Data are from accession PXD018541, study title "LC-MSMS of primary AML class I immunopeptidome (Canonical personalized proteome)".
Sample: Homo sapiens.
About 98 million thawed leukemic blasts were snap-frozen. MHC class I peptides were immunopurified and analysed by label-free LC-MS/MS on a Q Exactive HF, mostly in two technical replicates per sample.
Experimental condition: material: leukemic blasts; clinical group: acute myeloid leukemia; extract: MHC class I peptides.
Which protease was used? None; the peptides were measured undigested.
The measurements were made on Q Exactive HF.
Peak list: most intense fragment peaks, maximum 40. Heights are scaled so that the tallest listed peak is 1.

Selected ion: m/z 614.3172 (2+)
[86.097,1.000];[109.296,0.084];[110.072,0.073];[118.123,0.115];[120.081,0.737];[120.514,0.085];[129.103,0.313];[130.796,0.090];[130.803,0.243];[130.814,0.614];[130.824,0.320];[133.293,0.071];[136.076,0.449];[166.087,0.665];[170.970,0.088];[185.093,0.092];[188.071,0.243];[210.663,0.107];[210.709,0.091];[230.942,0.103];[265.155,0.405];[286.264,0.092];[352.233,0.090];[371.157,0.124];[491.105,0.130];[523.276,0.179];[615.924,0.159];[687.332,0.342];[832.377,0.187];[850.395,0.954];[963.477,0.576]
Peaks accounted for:
y1 166.087
y2 265.155
b7 687.332
b8 850.395
b9 963.477
b8-18 832.377
int(SP) 185.093
int(PASD) 371.157
L/I immonium 86.097
F immonium 120.081
Y immonium 136.076
Likeliest peptide: KSPASDTYIVF [high, 90%]
Modifications: none
Elemental formula: C57H86N12O18
Theoretical neutral mass: 1226.6183 Da
Bonds covered: 4 of 10
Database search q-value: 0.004
Source protein: Nascent polypeptide-associated complex subunit alpha (NACA, Q13765)
Residues: 113-123
Precursor neutral mass: 1226.620 Da
Order not fixed by the main ion series: K1-T7